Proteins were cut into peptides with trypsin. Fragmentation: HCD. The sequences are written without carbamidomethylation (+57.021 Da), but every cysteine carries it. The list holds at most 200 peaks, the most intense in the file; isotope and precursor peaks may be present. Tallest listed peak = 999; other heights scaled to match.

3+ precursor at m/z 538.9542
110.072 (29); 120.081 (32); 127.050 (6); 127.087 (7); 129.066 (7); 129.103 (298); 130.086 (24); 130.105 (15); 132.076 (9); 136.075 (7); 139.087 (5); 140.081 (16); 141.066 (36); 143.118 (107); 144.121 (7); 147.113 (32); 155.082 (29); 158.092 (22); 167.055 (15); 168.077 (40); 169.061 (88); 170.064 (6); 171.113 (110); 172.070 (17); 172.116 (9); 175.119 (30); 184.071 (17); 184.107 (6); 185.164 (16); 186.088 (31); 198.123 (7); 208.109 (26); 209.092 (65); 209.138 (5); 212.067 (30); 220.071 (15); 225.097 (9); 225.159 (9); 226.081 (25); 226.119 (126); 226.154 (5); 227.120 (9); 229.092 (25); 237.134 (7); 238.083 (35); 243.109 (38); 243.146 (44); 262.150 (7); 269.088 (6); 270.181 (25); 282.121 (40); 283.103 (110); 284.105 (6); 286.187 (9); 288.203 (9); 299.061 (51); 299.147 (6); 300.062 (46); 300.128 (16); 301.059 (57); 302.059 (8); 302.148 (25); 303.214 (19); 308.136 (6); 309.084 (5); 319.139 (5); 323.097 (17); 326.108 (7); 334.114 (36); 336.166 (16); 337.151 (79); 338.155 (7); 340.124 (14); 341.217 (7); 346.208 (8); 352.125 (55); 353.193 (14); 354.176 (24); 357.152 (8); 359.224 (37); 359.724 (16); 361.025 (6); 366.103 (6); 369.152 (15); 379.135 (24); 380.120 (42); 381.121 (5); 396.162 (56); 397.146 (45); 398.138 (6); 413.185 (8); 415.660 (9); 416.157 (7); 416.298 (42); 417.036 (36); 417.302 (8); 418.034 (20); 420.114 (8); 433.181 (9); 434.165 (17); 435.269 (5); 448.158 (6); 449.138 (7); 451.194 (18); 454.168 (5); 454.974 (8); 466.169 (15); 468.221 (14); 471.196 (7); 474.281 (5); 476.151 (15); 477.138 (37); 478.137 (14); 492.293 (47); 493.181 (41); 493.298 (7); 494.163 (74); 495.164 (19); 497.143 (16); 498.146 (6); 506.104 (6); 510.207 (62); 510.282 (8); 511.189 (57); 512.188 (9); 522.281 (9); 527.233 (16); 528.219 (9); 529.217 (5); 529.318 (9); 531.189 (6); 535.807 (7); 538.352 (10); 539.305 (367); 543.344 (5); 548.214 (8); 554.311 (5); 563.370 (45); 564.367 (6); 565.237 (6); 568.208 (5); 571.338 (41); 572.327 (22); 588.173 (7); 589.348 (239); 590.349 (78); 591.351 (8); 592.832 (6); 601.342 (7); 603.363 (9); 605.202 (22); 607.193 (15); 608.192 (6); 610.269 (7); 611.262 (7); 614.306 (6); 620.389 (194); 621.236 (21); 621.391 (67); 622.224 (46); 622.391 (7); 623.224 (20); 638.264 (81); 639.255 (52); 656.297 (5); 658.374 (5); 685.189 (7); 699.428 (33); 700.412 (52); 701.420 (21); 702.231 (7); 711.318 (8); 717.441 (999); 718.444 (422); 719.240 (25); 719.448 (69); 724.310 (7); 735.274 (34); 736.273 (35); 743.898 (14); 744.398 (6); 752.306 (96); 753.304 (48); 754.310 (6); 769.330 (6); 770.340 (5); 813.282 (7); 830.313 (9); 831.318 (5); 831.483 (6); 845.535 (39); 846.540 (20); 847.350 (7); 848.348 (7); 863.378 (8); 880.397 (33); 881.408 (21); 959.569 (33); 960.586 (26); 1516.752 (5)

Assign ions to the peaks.
y1	147.113
y2	303.214
y3	416.298
y4	563.370
y5	620.389
y6	717.441
y6 2+	359.224
y7	845.535
y8	959.569
y10 2+	601.342
y13 2+	743.898
b2	186.088
b3	300.128
b5	528.219
y1-H2O	129.103
y1-NH3	130.086
y2-NH3	286.187
y5-NH3	603.363
y6-NH3	700.412
y9-NH3 2+	535.807
y10-NH3 2+	592.832
b2-H2O	168.077
b2-NH3	169.061
b3-H2O	282.121
b3-NH3	283.103
b4-H2O	396.162
b4-NH3	397.146
b5-H2O	510.207
b5-NH3	511.189
b6-H2O	638.264
b6-NH3	639.255
b7-H2O	752.306
b8-H2O	880.397
a2	158.092
internal PG-CO	127.087
internal PG	155.082
internal GN	172.070
internal KP	226.154
internal NN	229.092
internal NQ	243.109
internal NK	243.146
internal PGF	302.148
internal NNQ	357.152
internal NNNQ	471.196
internal GFLR	474.281
internal PGFLR	571.338
imm(F)	120.081
y1-H2O isotope	130.105
b2-NH3 isotope	170.064
b3-NH3 isotope	284.105
y6 2+ isotope	359.724
y3 isotope	417.302
b5-NH3 isotope	512.188
y5 isotope	621.391
y5 2nd isotope	622.391
y6-NH3 isotope	701.420
y6 isotope	718.444
y6 2nd isotope	719.448
y13 2+ isotope	744.398
b7-H2O isotope	753.304
b7-H2O 2nd isotope	754.310
y7 isotope	846.540
b8-H2O isotope	881.408

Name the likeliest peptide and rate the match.
QGNNNQNKPGFLRK
Confidence: 0.99

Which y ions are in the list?
y1, y2, y3, y4, y5, y6, y7, y8, y10 and y13.